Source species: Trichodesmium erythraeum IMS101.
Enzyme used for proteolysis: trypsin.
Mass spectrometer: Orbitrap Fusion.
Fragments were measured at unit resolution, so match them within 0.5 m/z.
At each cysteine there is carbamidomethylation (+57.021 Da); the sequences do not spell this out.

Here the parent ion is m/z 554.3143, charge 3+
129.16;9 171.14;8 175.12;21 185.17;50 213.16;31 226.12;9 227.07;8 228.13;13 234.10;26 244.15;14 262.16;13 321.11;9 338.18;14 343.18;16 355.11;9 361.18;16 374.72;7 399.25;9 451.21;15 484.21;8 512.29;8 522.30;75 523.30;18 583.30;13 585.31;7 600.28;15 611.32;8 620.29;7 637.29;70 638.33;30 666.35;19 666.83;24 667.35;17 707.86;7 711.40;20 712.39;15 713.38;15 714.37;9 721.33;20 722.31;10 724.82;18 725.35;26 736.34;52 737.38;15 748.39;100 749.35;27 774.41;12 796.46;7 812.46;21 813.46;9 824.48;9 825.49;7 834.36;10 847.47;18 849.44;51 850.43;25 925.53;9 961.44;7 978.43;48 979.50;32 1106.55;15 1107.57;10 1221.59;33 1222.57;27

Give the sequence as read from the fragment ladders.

For precursor m/z 554.3143 and charge 3+: neutral mass 1659.921 Da.

Start at 19.018 (water plus a proton) and follow the y series from the C-terminus:
y1 175.12: +156.10 = R
y2 338.18: +163.06 = Y
y3 451.21: +113.03 = L/I
y4 522.30: +71.09 = A
y5 637.29: +114.99 = D
y6 736.34: +99.05 = V
y7 849.44: +113.10 = L/I
y8 978.43: +128.99 = E
y9 1106.55: +128.12 = K/Q
y10 1221.59: +115.04 = D
MH+ - last y ion: 439.34 = a gap of unknown composition

In the b series, reading runs from the N-terminus and begins at a proton (1.007):
b2 213.16: +212.15 = possibly D + P, or L/I + V (order not shown)
b 812.46: +599.30 = a gap of unknown composition
b 925.53: +113.07 = L/I

The complement of y 1221.59 lies 227.19 from b 213.16: possibly A + R, or K/Q + V, or L/I + N (order not shown)

The steps fix (212.15 Da)(227.19 Da)D(K/Q)ELVDALYR, where a mass stands for residues that they leave open. L stands for leucine or isoleucine, which have the same mass.

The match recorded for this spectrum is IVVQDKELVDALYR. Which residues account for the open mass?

212.15: IV, 212.152 by calculation
227.19: VQ, 227.127 by calculation
Whole peptide: calculated 1659.920 Da, measured 1659.921.

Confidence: 99%
Peaks accounted for: 175.12 (y1 +R) | 338.18 (y2 +Y) | 451.21 (y3 +L) | 226.12 (y3++) | 522.30 (y4 +A) | 637.29 (y5 +D) | 736.34 (y6 +V) | 849.44 (y7 +L) | 978.43 (y8 +E) | 1106.55 (y9 +K) | 1221.59 (y10 +D) | 611.32 (y10++) | 725.35 (y12++ +VQ) | 774.41 (y13++ +V) | 213.16 (b2 +IV) | 812.46 (b7) | 925.53 (b8 +L) | 321.11 (y2-NH3) | 620.29 (y5-NH3) | 961.44 (y8-NH3) | 185.17 (a2) | 666.35 (b6-NH3 or y11-H2O++) | 523.30 (y4 13C) | 638.33 (y5 13C) | 737.38 (y6 13C) | 813.46 (b7 13C) | 850.43 (y7 13C) | 979.50 (y8 13C) | 1107.57 (y9 13C) | 1222.57 (y10 13C)